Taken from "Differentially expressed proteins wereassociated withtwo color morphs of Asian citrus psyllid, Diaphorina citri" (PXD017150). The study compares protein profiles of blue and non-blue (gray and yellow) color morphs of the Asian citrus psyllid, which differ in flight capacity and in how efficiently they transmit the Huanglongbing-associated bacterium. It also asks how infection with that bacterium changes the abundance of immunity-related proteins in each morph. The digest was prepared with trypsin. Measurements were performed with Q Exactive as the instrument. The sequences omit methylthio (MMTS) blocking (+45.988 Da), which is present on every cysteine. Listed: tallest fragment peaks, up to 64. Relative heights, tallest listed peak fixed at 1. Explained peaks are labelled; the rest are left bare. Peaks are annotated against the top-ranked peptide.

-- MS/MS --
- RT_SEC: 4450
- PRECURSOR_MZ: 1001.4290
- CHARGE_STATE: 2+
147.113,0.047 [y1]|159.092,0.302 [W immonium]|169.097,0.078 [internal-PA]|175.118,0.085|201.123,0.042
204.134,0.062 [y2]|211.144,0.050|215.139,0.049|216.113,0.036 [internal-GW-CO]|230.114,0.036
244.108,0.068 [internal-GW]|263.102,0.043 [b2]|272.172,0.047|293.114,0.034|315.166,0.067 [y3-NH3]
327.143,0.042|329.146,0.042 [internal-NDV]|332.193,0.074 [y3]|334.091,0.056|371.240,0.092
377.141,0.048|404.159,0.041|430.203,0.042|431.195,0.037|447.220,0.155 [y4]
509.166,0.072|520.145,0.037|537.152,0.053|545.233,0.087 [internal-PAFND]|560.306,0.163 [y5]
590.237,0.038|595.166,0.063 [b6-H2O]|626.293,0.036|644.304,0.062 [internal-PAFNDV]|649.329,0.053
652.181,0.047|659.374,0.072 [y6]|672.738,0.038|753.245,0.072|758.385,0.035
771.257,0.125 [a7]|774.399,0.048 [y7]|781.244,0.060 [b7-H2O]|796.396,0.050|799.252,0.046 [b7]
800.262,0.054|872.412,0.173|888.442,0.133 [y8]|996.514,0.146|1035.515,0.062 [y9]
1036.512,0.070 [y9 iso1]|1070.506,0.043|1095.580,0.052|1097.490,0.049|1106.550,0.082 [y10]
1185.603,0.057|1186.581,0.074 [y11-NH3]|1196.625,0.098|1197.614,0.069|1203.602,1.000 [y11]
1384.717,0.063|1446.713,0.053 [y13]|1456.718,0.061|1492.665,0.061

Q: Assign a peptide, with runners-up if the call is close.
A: FDSGCGWPAFNDVLDQGK (99%)

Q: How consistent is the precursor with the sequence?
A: Expected m/z 1001.4271; deviation +1.9 ppm.

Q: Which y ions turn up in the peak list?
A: y1, y2, y3, y4, y5, y6, y7, y8, y9, y10, y11 and y13.